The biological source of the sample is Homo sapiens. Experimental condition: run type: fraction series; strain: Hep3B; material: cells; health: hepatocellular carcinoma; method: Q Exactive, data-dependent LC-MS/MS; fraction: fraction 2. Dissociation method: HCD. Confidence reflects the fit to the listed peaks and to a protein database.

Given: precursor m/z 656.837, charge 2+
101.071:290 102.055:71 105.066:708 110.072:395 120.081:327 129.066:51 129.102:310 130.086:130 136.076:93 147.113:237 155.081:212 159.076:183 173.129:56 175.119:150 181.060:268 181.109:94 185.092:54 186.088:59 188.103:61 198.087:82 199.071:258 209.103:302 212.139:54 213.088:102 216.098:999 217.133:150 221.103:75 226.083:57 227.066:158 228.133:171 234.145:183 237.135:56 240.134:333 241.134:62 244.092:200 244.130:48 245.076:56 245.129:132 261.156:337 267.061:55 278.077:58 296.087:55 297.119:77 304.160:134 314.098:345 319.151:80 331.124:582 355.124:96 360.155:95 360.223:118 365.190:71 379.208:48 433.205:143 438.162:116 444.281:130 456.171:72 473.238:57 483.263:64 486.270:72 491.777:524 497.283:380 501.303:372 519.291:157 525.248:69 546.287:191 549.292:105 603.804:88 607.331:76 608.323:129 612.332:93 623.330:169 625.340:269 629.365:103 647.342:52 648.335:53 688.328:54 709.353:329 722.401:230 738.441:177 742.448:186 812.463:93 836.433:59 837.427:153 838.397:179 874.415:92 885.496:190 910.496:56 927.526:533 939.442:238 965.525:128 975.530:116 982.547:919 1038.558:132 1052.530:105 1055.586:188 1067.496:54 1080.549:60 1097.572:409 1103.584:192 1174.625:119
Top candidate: SQDPFLQHVNK
Conf.: 99%
Molecular formula: C58H89N17O18 | Monoisotopic mass: 1311.6571 Da | Intensity explained: 50% | Protein: U3 small nucleolar RNA-associated protein 25 homolog (UTP25, Q68CQ4) | Protein positions: 186-196 | Precursor neutral mass: 1311.659 Da
Fragment ions: 101.07 imm Q, 110.07 imm H, 120.08 imm F, 129.10 y1-H2O, 130.09 y1-NH3, 147.11 y1, 185.09 int. DP-CO, 188.10 a2, 198.09 b2-H2O, 199.07 b2-NH3, 213.09 int. DP, 216.10 b2, 217.13 int. PF-CO, 237.14 int. HV, 244.09 int. QD, 244.13 y2-NH3, 245.13 int. PF, 261.16 y2, 314.10 b3-NH3, 331.12 b3, 360.16 int. DPF, 360.22 y3, 379.21 int. LQH, 473.24 int. DPFL, 483.26 y8-NH3++, 486.27 int. PFLQ, 491.78 y8++, 497.28 y4, 549.29 y9++, 623.33 int. PFLQH, 625.34 y5, 688.33 b6, 722.40 int. PFLQHV, 885.50 y7, 965.53 y8-NH3, 982.55 y8, 1080.55 y9-NH3, 1097.57 y9